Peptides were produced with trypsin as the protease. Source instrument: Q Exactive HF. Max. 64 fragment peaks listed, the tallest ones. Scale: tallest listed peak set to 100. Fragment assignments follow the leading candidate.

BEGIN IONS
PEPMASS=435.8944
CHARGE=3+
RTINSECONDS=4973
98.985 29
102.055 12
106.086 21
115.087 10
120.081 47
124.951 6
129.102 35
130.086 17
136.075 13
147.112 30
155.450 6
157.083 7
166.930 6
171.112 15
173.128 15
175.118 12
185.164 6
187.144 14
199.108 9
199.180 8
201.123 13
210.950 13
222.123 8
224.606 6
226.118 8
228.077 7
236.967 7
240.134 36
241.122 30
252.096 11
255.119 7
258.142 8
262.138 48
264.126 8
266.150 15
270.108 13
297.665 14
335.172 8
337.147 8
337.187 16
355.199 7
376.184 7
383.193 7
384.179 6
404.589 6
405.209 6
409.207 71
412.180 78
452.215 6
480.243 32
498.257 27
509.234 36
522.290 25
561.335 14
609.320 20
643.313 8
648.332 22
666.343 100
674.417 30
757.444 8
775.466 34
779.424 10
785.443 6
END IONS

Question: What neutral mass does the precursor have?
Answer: The expression (m/z − 1.00728) × 3 evaluates to 1304.661 Da.

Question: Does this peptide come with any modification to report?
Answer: Nope.

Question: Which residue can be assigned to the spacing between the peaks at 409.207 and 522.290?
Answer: The two peaks differ by 113.083; this matches leucine or isoleucine (L/I), residue mass 113.084.

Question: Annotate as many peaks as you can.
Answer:
* 102.06 = a1
* 120.08 = F immonium
* 129.10 = y1-H2O
* 130.09 = y1-NH3
* 147.11 = y1
* 171.11 = internal LG
* 173.13 = internal SL-CO
* 201.12 = internal SL
* 240.13 = b2-H2O
* 255.12 = b5-H2O++
* 258.14 = b2
* 262.14 = y2
* 264.13 = b5++
* 270.11 = internal DGP
* 355.20 = internal PLGS
* 376.18 = internal LFD
* 383.19 = internal DGPL
* 384.18 = b8-NH3++
* 405.21 = internal GSLF
* 409.21 = y3
* 412.18 = b4-H2O
* 509.23 = b5-H2O
* 522.29 = y4
* 609.32 = y5
* 648.33 = y6-H2O
* 666.34 = y6
* 779.42 = y7

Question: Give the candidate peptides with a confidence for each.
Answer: EKDGPLGSLFDK
Confidence in the match: very high